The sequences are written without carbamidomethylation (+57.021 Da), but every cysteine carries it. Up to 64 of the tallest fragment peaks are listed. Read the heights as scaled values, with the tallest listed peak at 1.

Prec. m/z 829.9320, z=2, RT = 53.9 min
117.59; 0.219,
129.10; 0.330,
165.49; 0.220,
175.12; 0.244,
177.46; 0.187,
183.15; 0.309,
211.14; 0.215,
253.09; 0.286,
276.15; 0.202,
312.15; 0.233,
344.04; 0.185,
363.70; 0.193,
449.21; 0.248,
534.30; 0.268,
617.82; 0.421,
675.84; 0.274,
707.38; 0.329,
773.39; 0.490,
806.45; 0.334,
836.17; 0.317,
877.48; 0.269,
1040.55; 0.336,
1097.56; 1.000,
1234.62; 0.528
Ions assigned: 175.12 (y1), 707.38 (y6), 806.45 (y7), 877.48 (y8), 1040.55 (y9), 1097.56 (y10), 1234.62 (y11), 617.82 (y11^2), 773.39 (y14^2), 211.14 (b2), 183.15 (a2), 253.09 (int DH), 312.15 (int PVD)
Proposed peptides: {"IPVDHGYAVYAAINR": "99%"}
Modifications: none
Precursor error: -4.9 ppm
Matched intensity: 65%
Bond coverage: 9 of 14
From protein: CRISPR-associated protein, Cas6-related (cas6, A0A0K2GAP6)
Observed mass: 1657.849 Da
Residues whose order the peaks leave open: V3-D4, Y10-N14

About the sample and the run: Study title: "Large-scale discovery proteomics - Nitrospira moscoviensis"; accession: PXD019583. Sample species: Nitrospira moscoviensis. Sample conditions: run type: fraction series; strain: M-1; genome: NZ_CP011801.1; material: cells; medium: NOB mineral salts medium with nitrite; setting: membrane bioreactor, steady state; extract: soluble protein fraction, high pH reversed-phase fractionated; fraction: high pH fraction 6. Protein digestion was performed with trypsin. MS/MS acquired on Q Exactive.